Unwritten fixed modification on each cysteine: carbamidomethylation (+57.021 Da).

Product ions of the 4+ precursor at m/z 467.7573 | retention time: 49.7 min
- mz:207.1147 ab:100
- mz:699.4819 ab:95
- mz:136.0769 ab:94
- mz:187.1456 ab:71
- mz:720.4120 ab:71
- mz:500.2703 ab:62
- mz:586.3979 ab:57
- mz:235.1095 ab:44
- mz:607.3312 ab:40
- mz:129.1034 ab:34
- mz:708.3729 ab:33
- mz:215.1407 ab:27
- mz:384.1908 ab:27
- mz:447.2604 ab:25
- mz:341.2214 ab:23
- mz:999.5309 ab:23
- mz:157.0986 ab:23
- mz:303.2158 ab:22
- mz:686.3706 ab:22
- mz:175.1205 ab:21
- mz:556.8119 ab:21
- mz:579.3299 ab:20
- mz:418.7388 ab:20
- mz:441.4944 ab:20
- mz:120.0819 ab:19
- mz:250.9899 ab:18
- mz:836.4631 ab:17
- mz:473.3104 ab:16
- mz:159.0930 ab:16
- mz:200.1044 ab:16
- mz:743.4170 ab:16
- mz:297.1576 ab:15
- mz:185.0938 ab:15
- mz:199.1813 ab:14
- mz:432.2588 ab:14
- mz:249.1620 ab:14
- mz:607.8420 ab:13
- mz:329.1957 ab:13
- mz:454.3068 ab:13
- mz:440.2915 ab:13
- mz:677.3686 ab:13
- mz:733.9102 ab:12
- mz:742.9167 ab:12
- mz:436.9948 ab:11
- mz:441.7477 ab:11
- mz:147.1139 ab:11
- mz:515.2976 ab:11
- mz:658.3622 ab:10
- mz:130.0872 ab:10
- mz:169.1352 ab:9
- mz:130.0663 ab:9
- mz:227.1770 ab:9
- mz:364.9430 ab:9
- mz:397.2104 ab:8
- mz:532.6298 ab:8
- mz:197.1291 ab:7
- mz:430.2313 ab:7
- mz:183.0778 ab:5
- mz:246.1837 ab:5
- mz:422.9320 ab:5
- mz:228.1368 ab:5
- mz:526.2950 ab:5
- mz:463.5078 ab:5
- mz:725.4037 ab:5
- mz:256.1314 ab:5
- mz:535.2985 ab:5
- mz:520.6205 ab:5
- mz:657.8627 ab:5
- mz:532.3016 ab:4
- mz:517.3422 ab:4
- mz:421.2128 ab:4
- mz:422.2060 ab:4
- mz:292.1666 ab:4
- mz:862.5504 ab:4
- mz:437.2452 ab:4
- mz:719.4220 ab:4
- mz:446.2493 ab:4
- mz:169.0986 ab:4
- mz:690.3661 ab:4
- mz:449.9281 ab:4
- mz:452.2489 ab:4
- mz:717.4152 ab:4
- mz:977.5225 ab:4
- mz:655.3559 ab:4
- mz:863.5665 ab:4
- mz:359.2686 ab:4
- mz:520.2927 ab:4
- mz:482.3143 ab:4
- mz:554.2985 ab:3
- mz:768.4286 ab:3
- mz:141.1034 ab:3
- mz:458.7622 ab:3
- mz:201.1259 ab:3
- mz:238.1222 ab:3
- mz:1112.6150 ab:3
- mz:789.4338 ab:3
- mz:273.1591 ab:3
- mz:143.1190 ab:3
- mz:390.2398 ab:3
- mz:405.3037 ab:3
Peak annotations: 120.08 imm. F; 136.08 imm. Y; 157.10 a2+; 175.12 y1+; 185.09 b2+; 228.14 a3+; 238.12 b3-H2O+; 256.13 b3+; 297.16 int(PAQ); 303.22 y2+; 384.19 b4+; 418.74 y6++; 421.21 int(YKE); 432.26 y3+; 500.27 y7++; 554.30 b6+; 556.81 y8++; 579.33 y4+; 607.33 y9++; 657.86 y10++; 677.37 y11-H2O++; 686.37 y11++; 690.37 y5-H2O+; 708.37 y5+; 733.91 y12-H2O++; 742.92 y12++; 743.42 y12++ isotope; 836.46 y6+; 999.53 y7+; 1112.62 y8+
First choice: SPAQLGTTIYKEFEKR (prob. 0.99)
Calculated mass: 1866.9840 Da; Mass error: +8.6 ppm; Matched intensity: 38%; Species: Homo sapiens; Precursor neutral mass: 1867.000 Da

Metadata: Sampled organism(s): Homo sapiens. Peptide fragmentation: HCD.